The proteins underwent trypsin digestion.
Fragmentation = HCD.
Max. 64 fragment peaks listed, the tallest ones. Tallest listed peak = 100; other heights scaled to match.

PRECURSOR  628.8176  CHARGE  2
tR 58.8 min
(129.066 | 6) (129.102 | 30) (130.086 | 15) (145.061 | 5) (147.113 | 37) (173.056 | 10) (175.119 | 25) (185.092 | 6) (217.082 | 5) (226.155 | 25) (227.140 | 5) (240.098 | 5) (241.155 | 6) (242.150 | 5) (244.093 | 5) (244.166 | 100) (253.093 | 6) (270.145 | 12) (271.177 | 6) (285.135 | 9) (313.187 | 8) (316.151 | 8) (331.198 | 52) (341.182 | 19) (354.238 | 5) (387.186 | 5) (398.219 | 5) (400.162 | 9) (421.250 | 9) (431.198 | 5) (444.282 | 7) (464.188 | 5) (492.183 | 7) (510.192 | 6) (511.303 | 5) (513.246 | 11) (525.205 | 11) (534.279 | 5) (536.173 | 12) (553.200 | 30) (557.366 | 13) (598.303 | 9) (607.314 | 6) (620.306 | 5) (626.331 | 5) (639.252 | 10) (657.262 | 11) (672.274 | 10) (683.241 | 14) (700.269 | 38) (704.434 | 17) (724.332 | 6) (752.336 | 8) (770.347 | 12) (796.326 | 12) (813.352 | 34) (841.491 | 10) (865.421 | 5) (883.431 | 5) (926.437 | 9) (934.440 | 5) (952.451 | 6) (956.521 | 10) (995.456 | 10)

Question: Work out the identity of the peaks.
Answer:
| m/z | ion |
|---|---|
| 147.11 | y1 |
| 244.17 | y2 |
| 331.20 | y3 |
| 444.28 | y4 |
| 557.37 | y5 |
| 704.43 | y6 |
| 841.49 | y7 |
| 421.25 | y7++ |
| 956.52 | y8 |
| 173.06 | b1 |
| 553.20 | b4 |
| 700.27 | b5 |
| 813.35 | b6 |
| 926.44 | b7 |
| 129.10 | y1-H2O |
| 130.09 | y1-NH3 |
| 226.16 | y2-H2O |
| 227.14 | y2-NH3 |
| 313.19 | y3-H2O |
| 534.28 | y9-NH3++ |
| 536.17 | b4-NH3 |
| 683.24 | b5-NH3 |
| 796.33 | b6-NH3 |
| 995.46 | b8-H2O |
| 145.06 | a1 |
| 525.21 | a4 |
| 672.27 | a5 |
| 620.31 | precursor-NH3++ |
| 185.09 | SP internal |
| 244.09 | QD internal |
| 253.09 | DH internal |
| 285.14 | HF internal |
| 398.22 | HFL internal |
| 400.16 | DHF internal |
| 511.30 | HFLI internal |
| 513.25 | DHFL internal |

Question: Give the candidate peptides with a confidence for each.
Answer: (carb)-EQDHFLISPK
Estimated probability: 99%
Next best: none close

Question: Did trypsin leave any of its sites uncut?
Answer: No site was missed.

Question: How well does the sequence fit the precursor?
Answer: Theoretical m/z = 628.8171, thus error = +0.8 ppm.

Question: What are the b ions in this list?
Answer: b1, b4, b5, b6 and b7.

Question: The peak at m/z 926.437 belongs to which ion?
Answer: Identity of m/z 926.437: b7 - the first 7 residues (EQDHFLI), charge 1+.